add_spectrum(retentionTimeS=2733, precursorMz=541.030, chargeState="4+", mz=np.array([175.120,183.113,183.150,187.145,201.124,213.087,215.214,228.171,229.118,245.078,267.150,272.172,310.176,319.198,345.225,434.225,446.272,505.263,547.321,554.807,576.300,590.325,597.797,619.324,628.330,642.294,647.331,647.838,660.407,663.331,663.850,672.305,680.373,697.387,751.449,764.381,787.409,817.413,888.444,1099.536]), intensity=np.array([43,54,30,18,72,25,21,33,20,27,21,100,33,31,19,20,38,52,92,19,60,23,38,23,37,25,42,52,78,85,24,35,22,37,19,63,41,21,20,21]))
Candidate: KVPDKVTDAATEAATSAADTAK (prob. 0.90)
Modified residues: none | Elemental formula: C90H153N25O36 | Calculated monoisotopic mass: 2160.0910 Da | Matched intensity: 36% | Cleavages seen: 9 of 21 | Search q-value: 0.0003 | Source protein: Uncharacterized protein (Esi_0283_0013, D8LK88) | Protein positions: 382-403 | Organism: Ectocarpus siliculosus
Peak assignments:
| m/z | ion |
|---|---|
| 319.198 | y3 |
| 434.225 | y4 |
| 505.263 | y5 |
| 576.300 | y6 |
| 663.331 | y7 |
| 764.381 | y8 |
| 228.171 | b2 |
| 628.330 | b12^2 |
| 663.850 | b13^2 |
| 201.124 | y2-17 |
| 817.413 | y9-18 |
| 888.444 | y10-18 |
| 554.807 | b11-18^2 |
| 619.324 | b12-18^2 |

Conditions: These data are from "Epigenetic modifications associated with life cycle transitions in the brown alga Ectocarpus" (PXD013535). The material is from Ectocarpus siliculosus. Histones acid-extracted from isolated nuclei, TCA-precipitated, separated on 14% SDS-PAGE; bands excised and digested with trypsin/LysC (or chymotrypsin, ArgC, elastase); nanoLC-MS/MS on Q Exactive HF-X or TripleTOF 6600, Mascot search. Conditions of this sample: strain: Ec32; material: histones from isolated nuclei; extract: acid-extracted histones, SDS-PAGE gel band, protease digest. The proteins underwent trypsin digestion. These are HCD spectra acquired on Q Exactive HF-X.